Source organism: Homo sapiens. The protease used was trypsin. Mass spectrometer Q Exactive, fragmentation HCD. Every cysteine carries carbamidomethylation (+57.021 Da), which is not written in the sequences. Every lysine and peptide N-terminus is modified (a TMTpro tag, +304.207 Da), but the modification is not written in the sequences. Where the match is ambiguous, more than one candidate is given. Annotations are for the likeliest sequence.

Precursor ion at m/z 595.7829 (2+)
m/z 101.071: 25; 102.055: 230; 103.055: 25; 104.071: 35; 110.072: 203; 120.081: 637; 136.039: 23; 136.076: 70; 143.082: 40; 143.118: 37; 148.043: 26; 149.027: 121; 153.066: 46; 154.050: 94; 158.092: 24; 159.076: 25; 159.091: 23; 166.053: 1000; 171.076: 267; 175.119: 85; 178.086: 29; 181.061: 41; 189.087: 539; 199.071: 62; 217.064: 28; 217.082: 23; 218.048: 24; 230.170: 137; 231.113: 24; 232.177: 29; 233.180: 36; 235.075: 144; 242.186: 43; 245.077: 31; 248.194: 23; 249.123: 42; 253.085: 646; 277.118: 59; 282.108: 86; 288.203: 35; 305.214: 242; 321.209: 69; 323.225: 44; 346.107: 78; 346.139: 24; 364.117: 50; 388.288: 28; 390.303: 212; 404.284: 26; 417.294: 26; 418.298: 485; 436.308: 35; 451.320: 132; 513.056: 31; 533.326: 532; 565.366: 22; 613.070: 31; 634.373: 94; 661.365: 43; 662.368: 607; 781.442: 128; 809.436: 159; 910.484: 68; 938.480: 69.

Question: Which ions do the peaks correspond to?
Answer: immonium E 102.055, immonium F 120.081, y1-H2O 148.043, y1 166.053, y2-CH4SO 189.087, internal-ES-H2O 199.071, internal-ES 217.082, y2-H2O 235.075, internal-DE 245.077, internal-EF-CO 249.123, y2 253.085, internal-EF 277.118, intact tag 305.214, y3-H2O 364.117, a1 390.303, b1 418.298, b2 533.326, a3 634.373, b3 662.368, a4 781.442, b4 809.436, a5 910.484, b5 938.480

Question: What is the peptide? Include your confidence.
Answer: IDEFESM[Oxidation]
Posterior probability: 99%
Runners-up: none close

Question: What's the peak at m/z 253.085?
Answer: m/z 253.085 = y2; the last 2 residues (SM), charge 1+.

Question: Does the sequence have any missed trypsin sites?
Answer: No site was missed.

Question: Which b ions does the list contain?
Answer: b1, b2, b3, b4 and b5.